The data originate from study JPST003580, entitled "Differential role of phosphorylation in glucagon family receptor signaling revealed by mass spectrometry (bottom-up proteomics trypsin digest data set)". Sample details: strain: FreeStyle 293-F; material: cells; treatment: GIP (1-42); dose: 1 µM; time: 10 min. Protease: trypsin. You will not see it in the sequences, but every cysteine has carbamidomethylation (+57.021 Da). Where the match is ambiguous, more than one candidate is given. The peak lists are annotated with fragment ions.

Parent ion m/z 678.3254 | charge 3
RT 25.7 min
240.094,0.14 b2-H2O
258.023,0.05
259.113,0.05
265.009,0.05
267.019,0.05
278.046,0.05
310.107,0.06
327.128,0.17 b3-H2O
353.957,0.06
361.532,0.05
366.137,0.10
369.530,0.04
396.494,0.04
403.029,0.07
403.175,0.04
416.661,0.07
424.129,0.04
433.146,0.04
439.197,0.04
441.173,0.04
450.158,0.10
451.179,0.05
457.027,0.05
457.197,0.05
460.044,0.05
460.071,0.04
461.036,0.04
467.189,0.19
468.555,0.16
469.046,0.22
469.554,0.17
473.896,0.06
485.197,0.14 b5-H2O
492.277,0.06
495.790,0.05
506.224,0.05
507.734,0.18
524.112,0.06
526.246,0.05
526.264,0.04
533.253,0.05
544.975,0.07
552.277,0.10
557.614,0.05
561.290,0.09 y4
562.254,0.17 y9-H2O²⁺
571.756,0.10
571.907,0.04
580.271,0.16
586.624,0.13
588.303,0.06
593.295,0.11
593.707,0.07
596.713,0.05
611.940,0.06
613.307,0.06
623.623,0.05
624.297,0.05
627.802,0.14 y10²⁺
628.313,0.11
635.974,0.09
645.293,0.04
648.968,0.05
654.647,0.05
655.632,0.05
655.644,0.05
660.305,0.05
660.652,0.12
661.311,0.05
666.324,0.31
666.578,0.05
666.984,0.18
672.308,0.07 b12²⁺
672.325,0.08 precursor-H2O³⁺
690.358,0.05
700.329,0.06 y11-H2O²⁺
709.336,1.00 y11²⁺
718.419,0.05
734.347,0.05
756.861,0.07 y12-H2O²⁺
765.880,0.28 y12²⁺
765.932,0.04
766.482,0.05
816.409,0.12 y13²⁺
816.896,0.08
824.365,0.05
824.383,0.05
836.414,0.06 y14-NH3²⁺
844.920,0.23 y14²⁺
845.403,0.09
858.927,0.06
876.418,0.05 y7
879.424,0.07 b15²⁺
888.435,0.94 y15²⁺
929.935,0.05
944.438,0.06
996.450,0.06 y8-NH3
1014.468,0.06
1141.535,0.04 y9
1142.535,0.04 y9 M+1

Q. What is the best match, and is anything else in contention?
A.
* EQSGTIYLQHADEEREK, probability 99%

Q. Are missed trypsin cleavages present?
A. 1, C-terminal to R15.

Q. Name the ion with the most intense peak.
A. The peak at m/z 709.336 is the ion y11²⁺, which here means the last 11 residues (YLQHADEEREK), charge 2+.

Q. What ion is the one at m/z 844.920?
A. m/z 844.920 = y14²⁺; the last 14 residues (GTIYLQHADEEREK), charge 2+.